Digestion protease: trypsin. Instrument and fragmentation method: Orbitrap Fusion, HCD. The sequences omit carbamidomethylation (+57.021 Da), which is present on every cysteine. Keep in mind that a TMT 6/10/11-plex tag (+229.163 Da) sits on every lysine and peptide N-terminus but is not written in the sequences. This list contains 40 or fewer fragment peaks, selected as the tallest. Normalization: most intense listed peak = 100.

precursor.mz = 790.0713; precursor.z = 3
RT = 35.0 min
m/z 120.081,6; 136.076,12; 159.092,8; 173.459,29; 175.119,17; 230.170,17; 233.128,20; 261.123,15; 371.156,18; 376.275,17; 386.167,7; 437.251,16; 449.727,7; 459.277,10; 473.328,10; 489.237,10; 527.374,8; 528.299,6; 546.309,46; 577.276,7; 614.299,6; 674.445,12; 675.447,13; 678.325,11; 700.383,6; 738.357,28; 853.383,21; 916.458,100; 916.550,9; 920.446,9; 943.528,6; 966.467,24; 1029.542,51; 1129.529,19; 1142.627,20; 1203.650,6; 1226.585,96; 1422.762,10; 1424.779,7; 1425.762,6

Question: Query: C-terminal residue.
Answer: R, arginine.

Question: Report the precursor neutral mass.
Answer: 2367.192 Da [(m/z − 1.00728) × 3].

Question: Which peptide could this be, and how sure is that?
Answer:
- TQSPGTDLLPYLDWDYVR: 99%

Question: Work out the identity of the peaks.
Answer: 175.119 [y1] | 437.251 [y3] | 738.357 [y5] | 853.383 [y6] | 966.467 [y7] | 1129.529 [y8] | 1226.585 [y9] | 459.277 [b2] | 546.309 [b3] | 700.383 [b5] | 916.458 [b7] | 1029.542 [b8] | 1142.627 [b9] | 528.299 [b3-H2O] | 233.128 [internal-PY-CO] | 261.123 [internal-PY] | 371.156 [internal-PGTD] | 489.237 [internal-PYLD] | 136.076 [immonium Y] | 159.092 [immonium W] | 230.170 [whole tag]